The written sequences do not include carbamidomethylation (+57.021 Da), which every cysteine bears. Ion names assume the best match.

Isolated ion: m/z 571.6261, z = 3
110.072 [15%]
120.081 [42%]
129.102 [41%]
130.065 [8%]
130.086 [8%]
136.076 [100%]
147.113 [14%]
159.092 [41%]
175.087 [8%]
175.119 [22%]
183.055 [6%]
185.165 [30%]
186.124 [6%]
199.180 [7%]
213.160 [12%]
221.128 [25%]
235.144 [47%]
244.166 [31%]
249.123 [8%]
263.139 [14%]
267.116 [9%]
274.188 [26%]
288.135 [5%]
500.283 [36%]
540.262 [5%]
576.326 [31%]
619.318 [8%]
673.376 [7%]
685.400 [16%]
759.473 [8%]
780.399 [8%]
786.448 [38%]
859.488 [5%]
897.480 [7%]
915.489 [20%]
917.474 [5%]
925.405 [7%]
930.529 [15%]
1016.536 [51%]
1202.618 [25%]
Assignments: y1 175.119, y2 274.188, y4 500.283, y6 685.400, y7 786.448, y8 915.489, y9 1016.536, y10 1202.618, b2 263.139, y8-H2O 897.480, a2 235.144, int GK 186.124, int TF-CO 221.128, int TF 249.123, int WT 288.135, immonium F 120.081, immonium Y 136.076, immonium W 159.092
Candidates, best first:
1. VYTFWTETGKPEVR: 0.99
Modified residues: none | Elemental formula: C80H117N19O23 | Theoretical neutral mass: 1711.8570 Da | Intensity explained: 65% | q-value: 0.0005 | Observed mass: 1711.856 Da

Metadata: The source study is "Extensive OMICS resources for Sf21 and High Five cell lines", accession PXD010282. Species in the dataset: Spodoptera frugiperda and Trichoplusia ni. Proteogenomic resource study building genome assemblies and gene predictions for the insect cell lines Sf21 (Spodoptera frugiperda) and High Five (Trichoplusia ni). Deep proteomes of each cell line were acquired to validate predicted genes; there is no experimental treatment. Recorded for this sample: strain: Sf21; material: cells; extract: tryptic peptides, high pH reversed-phase prefractionated; method: MaxQuant Andromeda peak list, HCD FTMS. Proteins were cut into peptides with trypsin. Fragment m/z values are singly charged equivalents where a charge could be assigned, and as recorded otherwise.